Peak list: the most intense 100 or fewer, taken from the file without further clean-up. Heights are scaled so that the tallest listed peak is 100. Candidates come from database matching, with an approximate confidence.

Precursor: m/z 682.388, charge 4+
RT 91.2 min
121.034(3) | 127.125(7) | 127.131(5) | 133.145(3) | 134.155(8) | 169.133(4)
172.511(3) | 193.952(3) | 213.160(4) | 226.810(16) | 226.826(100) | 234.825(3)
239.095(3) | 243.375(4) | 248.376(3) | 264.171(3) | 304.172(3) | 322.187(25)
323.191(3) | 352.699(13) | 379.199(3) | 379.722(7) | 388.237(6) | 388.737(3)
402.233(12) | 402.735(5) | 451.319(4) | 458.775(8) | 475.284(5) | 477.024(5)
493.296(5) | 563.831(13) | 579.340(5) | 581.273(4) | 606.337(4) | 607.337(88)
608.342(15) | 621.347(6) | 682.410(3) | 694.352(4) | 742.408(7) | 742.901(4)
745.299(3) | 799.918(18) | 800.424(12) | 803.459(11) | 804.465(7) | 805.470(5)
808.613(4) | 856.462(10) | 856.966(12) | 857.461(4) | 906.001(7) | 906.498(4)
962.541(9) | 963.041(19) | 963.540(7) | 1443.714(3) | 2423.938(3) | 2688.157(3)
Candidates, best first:
1) (tmtpro)-TSNPVIVLDEIDK(tmtpro)LGSDFR 99%
Chemical formula: C109[13C]14H202N26[15N]4O38 | Cleavages seen: 12 of 18 | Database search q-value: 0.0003 | Protein: Lon protease 2 (lon2, Q6MGP8)
Annotated peaks: 127.13 is reporter ion, 127.13 is reporter ion, 133.15 is reporter ion, 134.16 is reporter ion, 213.16 is int VI, 322.19 is y2, 323.19 is y2 isotope, 475.28 is b2-18, 493.30 is b2, 563.83 is y7^2, 579.34 is a3, 581.27 is y5, 607.34 is b3, 608.34 is b3 isotope, 621.35 is y8^2, 694.35 is y6, 742.41 is y10^2, 799.92 is y11^2, 800.42 is y11^2 isotope, 803.46 is b5, 804.47 is b5 isotope, 805.47 is b5 2nd isotope, 856.46 is y12^2, 856.97 is y12^2 isotope, 857.46 is y12^2 2nd isotope, 906.00 is y13^2, 906.50 is y13^2 isotope, 962.54 is y14^2, 963.04 is y14^2 isotope, 963.54 is y14^2 2nd isotope

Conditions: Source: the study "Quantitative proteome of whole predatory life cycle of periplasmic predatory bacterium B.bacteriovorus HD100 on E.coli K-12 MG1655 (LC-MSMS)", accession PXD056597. Organism: Bdellovibrio bacteriovorus HD100. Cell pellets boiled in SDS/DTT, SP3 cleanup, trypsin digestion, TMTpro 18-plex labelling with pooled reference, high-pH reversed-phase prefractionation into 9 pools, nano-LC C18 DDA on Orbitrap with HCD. Sample conditions: strain: HD100 and K-12 MG1655; material: cell pellet; genotype: wild type; medium: Ca/HEPES buffer. Digestion of the proteins employed trypsin. MS instrument: Orbitrap Fusion Lumos.